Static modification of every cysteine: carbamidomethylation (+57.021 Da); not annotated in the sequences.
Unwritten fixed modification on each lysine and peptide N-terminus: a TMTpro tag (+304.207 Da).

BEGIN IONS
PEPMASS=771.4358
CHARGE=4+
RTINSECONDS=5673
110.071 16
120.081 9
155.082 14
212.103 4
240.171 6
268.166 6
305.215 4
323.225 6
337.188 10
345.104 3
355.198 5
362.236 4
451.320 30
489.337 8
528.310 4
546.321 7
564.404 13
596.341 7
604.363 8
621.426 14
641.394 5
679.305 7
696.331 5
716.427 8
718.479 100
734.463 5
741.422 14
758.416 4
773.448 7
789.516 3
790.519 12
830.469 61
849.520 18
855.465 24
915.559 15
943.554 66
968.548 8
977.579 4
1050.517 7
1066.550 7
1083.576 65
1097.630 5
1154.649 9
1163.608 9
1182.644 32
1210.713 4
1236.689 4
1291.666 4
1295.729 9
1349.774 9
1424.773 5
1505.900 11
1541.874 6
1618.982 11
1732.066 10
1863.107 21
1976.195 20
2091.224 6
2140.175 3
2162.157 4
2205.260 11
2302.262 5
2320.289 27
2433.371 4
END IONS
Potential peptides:
1. GPSIGGGLPGISIQGPEGNLQMPGIK: confident
Mods: only the fixed ones
Chemical formula: C124[13C]14H230N32[15N]4O40S
Monoisotopic mass: 3081.7142 Da
Explained intensity: 48%
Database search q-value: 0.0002
Protein match: AHNAK nucleoprotein (Ahnak, A0ABK0LFP9)
Precursor neutral mass: 3081.714 Da
Ion assignments: {"451.320": "y1", "564.404": "y2", "621.426": "y3", "718.479": "y4", "849.520": "y5", "977.579": "y6", "2140.175": "y18", "362.236": "b1", "546.321": "b3", "716.427": "b5", "773.448": "b6", "830.469": "b7", "943.554": "b8", "1097.630": "b10", "1210.713": "b11", "528.310": "b3-H2O", "641.394": "b4-H2O", "915.559": "a8", "1541.874": "precursor++", "155.082": "PG internal", "268.166": "GLP internal", "355.198": "PSIG internal", "596.341": "PGISIQ internal", "305.215": "whole tag"}

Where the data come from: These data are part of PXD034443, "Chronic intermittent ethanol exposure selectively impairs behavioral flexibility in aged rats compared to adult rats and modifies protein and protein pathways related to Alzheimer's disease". The sample analysed here came from Rattus norvegicus. The digestion used trypsin. Mass spectrometer used: Q Exactive HF.